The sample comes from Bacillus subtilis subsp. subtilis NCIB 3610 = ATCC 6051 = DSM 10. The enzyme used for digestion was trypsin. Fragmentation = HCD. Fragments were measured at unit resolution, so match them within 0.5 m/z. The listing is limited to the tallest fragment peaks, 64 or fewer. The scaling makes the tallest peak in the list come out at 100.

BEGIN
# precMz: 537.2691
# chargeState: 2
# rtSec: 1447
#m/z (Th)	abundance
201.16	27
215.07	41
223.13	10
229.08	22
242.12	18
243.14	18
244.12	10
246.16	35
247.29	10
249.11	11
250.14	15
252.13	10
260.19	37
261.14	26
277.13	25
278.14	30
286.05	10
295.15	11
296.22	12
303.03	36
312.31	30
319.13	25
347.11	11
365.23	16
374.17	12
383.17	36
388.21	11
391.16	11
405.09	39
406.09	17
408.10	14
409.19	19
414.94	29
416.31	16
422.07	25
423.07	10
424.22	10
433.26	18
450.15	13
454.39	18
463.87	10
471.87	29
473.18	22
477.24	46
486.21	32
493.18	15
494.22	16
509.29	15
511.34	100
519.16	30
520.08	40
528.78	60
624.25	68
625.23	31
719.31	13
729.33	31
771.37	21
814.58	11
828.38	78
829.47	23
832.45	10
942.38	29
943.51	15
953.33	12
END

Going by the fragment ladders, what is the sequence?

The precursor sits at m/z 537.2691 with charge 2+, so the neutral mass is 1072.524 Da.

y series, read from the C-terminus, beginning at water plus a proton (19.018):
y2 312.31: +293.29 = a gap that could be H + R
y3 383.17: +70.86 = A
y4 511.34: +128.17 = K/Q
y5 624.25: +112.91 = L/I
y6 771.37: +147.12 = F
y7 828.38: +57.01 = G
y8 942.38: +114.00 = N
From the final y ion to the whole peptide (MH+): 131.15 = M

b ions, from the N-terminus, starting at a proton (1.007):
b2 246.16: +245.15 = a gap that could be M + N
b3 303.03: +56.87 = G
b4 450.15: +147.12 = F

Result: MNGFL(K/Q)A(293.29 Da), incomplete where a mass is shown. L stands for leucine or isoleucine, which have the same mass.

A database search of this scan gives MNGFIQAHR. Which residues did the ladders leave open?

The gap of 293.29 is HR, calculated 293.160.
The whole peptide comes to 1072.524 Da, against 1072.524 measured.

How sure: 99%
Matched peaks: 312.31 [y2] | 383.17 [y3] | 511.34 [y4] | 624.25 [y5] | 771.37 [y6] | 828.38 [y7] | 414.94 [y7++] | 942.38 [y8] | 471.87 [y8++] | 246.16 [b2] | 303.03 [b3] | 450.15 [b4] | 295.15 [y2-NH3] | 365.23 [y3-H2O] | 494.22 [y4-NH3] | 229.08 [b2-NH3] | 286.05 [b3-NH3] | 625.23 [y5 isotope] | 829.47 [y7 isotope] | 943.51 [y8 isotope]